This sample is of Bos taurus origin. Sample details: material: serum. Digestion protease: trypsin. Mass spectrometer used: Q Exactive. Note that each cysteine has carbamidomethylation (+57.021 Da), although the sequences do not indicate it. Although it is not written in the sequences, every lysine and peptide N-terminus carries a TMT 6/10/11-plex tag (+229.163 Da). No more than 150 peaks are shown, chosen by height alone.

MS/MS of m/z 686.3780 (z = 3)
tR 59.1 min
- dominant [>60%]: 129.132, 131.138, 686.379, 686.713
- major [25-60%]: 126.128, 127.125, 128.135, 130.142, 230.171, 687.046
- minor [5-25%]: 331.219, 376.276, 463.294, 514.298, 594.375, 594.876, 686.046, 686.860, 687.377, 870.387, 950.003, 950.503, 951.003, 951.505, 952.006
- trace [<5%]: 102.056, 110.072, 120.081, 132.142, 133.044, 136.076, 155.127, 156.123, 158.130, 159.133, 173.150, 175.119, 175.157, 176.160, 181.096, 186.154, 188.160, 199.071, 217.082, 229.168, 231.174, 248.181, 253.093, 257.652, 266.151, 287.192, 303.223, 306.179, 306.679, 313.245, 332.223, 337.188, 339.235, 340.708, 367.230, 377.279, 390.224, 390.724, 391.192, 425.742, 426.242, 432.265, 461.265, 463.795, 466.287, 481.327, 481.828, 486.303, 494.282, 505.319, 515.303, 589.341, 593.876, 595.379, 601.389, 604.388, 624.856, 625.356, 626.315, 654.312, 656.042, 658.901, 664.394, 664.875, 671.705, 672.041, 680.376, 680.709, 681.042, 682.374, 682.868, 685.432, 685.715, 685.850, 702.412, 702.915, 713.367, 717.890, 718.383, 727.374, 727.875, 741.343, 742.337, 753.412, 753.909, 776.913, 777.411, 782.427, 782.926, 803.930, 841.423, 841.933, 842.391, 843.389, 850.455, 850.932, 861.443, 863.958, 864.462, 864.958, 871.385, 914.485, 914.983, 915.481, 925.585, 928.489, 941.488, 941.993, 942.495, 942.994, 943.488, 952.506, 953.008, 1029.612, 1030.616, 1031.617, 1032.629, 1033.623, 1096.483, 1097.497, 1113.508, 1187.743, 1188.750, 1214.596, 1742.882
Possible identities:
  TYCSEPEKVEK 0.99
Modifications: only the fixed ones
Monoisotopic mass: 2056.1119 Da
Mass error: +0.1 ppm
Explained intensity: 74%
Source protein: ferroxidase (CP, A0A3Q1NJB1)
Taxon: Bos taurus
Observed mass: 2056.112 Da
Stretches of unproven order: P6-E7
Ions assigned: parent 3+ 686.38, parent 3+ M+1 686.71, reporter 129.13, reporter 131.14, reporter 127.13, reporter 130.14, reporter 128.14, parent 3+ M+2 687.05, reporter 126.13, whole tag 230.17, y6 2+ 594.38, parent 3+ M+3 687.38, b1 331.22, y1 376.28, y6 2+ M+1 594.88, b5 870.39, y2 505.32, y4 2+ 481.33, y3 604.39, a1 303.22, y10 2+ 863.96, imm. Y 136.08, b8 2+ 727.37, a5 842.39, parent-H2O 3+ M+1 680.71, y10 2+ M+1 864.46, y9 2+ 782.43, b4 741.34, whole tag M+1 231.17, reporter M+1 132.14, b5 M+1 871.39, parent-H2O 3+ 680.38, b2 494.28, b3 654.31, y6 1187.74, y8 2+ 702.41, b7 1096.48, b8 2+ M+1 727.88, y4 2+ M+1 481.83, b10 2+ 841.42, y6 2+ M+2 595.38, y1 M+1 377.28, parent-H2O 3+ M+2 681.04, imm. E 102.06, b1 M+1 332.22, y9 2+ M+1 782.93, a2 466.29, imm. C(cam) 133.04, b9 2+ 776.91, y10 2+ M+2 864.96, a5 M+1 843.39, y6 M+1 1188.75, y7 2+ 658.90, a3 626.32, b9 2+ M+1 777.41, y8 2+ M+1 702.92